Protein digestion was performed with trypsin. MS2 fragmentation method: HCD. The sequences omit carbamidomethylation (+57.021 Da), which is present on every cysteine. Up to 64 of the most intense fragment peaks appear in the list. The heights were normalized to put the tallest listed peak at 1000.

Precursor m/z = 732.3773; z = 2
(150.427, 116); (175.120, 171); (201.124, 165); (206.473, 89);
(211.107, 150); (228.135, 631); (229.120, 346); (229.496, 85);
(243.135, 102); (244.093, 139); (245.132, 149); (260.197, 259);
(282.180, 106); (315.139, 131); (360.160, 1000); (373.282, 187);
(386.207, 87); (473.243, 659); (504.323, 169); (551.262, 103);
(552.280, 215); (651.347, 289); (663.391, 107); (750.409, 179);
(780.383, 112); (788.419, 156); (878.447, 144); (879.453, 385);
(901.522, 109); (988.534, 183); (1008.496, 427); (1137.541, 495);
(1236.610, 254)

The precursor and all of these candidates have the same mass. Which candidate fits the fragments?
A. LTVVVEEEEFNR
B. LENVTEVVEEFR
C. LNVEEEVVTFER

Final answer: C, LNVEEEVVTFER.

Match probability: 99%
What each peak is:
y1: 175.12
y4: 552.28
y5: 651.35
y6: 750.41
y7: 879.45
y8: 1008.50
y9: 1137.54
y10: 1236.61
b2: 228.14
b2-NH3: 211.11
internal-VT: 201.12
internal-VE: 229.12